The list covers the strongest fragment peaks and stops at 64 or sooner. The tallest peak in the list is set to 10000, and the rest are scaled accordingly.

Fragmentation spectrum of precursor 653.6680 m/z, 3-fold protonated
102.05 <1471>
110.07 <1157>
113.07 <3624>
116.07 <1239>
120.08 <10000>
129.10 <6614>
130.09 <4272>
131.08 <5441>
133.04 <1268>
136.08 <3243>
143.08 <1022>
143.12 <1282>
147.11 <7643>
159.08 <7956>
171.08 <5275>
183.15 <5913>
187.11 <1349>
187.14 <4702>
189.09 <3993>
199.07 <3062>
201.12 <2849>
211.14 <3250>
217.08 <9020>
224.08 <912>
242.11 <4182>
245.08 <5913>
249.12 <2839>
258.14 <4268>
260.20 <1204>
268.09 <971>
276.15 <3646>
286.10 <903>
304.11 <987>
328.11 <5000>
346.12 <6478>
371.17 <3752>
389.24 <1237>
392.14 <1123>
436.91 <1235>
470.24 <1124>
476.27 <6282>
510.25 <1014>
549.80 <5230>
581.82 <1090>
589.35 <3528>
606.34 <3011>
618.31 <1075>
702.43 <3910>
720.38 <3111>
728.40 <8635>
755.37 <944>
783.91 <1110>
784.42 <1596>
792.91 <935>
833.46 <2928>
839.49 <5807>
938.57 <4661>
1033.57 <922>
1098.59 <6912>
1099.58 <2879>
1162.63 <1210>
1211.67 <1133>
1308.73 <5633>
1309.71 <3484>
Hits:
1. ASTDEFPLC[Carbamidomethyl]VHLISLEK (confidence 99%)
PTMs: carbamidomethylation on C9
Formula: C87H139N21O28S
Intensity explained: 82%
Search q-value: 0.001
Protein match: Large ribosomal subunit protein uL16 (rpl10, Q54J69)
Order not shown by the fragments: A1-S2, T3-D4
Identified fragments:
ion	m/z
immonium E	102.05
immonium H	110.07
immonium F	120.08
y1-H2O	129.10
y1-NH3	130.09
a2	131.08
immonium C(cam)	133.04
y1	147.11
b2	159.08
int. ST-H2O	171.08
int. PL-CO	183.15
int. ST	189.09
int. TD-H2O	199.07
int. IS	201.12
int. PL	211.14
int. TD	217.08
b3-H2O	242.11
int. DE	245.08
y2-H2O	258.14
y2	276.15
int. STD-H2O	286.10
int. STD	304.11
int. TDE-H2O	328.11
int. TDE	346.12
int. PLC[Carbamidomethyl]	371.17
y3	389.24
int. DEF	392.14
int. PLC[Carbamidomethyl]V	470.24
y4	476.27
y9++	549.80
y5	589.35
y10++	606.34
y6	702.43
int. PLC[Carbamidomethyl]VHL	720.38
y12++	728.40
y13-H2O++	783.91
y13-H2O++ M+1	784.42
y13++	792.91
y7	839.49
y8	938.57
y9	1098.59
y10	1211.67
y11	1308.73

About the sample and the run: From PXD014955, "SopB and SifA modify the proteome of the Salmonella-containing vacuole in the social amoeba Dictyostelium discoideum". The study covers Dictyostelium discoideum and Salmonella enterica subsp. enterica serovar Typhimurium str. 14028S. The sample: fraction: gel slice 7. Enzyme used for proteolysis: trypsin. The peptide ions were fragmented by HCD; the mass spectrometer was Q Exactive.